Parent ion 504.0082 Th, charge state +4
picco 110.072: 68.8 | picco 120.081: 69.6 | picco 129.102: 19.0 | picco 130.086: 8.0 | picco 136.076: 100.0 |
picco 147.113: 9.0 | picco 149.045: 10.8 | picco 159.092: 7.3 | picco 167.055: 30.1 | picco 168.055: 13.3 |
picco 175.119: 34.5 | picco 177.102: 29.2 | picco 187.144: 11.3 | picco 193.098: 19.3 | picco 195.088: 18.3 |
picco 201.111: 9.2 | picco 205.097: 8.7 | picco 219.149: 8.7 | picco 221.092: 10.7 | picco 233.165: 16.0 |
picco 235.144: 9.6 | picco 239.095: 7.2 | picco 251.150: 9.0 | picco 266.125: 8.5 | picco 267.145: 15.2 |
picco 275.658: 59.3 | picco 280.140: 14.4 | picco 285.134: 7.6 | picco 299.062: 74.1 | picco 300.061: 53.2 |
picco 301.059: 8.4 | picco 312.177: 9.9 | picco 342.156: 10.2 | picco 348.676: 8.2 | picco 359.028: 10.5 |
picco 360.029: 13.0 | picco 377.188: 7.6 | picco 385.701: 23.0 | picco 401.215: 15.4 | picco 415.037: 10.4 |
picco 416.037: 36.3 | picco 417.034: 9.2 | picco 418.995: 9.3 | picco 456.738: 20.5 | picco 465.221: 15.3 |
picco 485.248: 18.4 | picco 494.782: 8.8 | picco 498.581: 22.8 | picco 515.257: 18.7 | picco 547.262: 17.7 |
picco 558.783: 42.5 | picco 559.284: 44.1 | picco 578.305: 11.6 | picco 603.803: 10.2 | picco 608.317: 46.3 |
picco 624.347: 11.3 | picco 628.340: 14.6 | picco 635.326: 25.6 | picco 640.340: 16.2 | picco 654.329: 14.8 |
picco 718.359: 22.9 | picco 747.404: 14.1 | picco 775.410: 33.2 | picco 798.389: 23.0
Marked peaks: immonium H at 110.072 | immonium F at 120.081 | immonium Y at 136.076 | y(1) at 175.119 | int FG-CO at 177.102 | int GY-CO at 193.098 | int GH at 195.088 | y(3)^2 at 201.111 | int FG at 205.097 | int GY at 221.092 | int HQ at 266.125 | b(3) at 280.140 | int HF at 285.134 | int FGH at 342.156 | y(3) at 401.215 | y(7)^2 at 456.738 | b(5) at 465.221 | y(8)^2 at 485.248 | y(4) at 515.257 | y(9)^2 at 558.783 | y(9)^2 isotope at 559.284 | b(6) at 578.305 | y(10)^2 at 608.317 | y(5) at 628.340 | b(7) at 635.326 | y(12)^2 at 718.359 | y(6) at 775.410 | b(8) at 798.389
Likeliest peptide: AAHQGIGYVFGHFINPER
Conf.: 99%
Molecular formula: C93H133N27O24 | Precursor mass error: +1.0 ppm | Share of listed intensity explained: 55% | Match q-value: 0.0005 | Order not fixed by the main ion series: A1-H3, Q4-G5, P16-E17

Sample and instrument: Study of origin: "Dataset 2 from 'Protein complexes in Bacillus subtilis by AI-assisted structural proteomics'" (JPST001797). The sample under study is from Bacillus subtilis subsp. subtilis str. 168. Conditions of this sample: strain: 168; material: cell debris (insoluble fraction); treatment: in-cell crosslinking with DSSO; fraction: SCX 14. Peptides were generated by digestion with trypsin. The data come from Q Exactive HF.